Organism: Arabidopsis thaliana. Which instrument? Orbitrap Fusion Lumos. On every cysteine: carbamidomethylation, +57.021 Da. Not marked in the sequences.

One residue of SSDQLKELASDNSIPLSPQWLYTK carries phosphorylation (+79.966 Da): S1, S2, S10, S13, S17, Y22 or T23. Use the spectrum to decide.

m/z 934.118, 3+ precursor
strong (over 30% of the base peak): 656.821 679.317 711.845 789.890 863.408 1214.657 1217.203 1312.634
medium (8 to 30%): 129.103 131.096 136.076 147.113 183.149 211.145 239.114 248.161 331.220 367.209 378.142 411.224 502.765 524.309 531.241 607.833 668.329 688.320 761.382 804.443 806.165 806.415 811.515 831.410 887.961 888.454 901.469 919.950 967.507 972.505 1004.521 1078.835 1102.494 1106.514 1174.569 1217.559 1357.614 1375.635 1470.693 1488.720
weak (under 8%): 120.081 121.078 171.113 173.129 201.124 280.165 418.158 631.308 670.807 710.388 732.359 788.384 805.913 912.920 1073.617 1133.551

Modification at S17 explains y10^2 at 656.821, b13^2 at 688.320 and y10 at 1312.634; modification at S13 does not. When tested against y3 at 411.224, y4 at 524.309 and y5 at 710.388, the placement at S17 holds and the placement at Y22 does not. Putting the modification on S17 matches y2 at 248.161, y3 at 411.224 and y4 at 524.309; putting it on T23 does not. Localized to S17: SSDQLKELASDNSIPLS[+79.9663]PQWLYTK.

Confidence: firm, 99%
Ions assigned:
147.113,y1
248.161,y2
411.224,y3
524.309,y4
710.388,y5
1102.494,y8
1312.634,y10
656.821,y10^2
418.158,b4
531.241,b5
788.384,b7
901.469,b8
972.505,b9
1174.569,b11
1375.635,b13
688.320,b13^2
1488.720,b14
129.103,y1-H2O
1004.521,y8-H3PO4
502.765,y8-H3PO4^2
1214.657,y10-H3PO4
607.833,y10-H3PO4^2
1357.614,b13-H2O
679.317,b13-H2O^2
173.129,int(SI-CO)
183.149,int(IP-CO)
201.124,int(SI)
211.145,int(IP)
378.142,int(PLS[+79.9663])
136.076,imm(Y)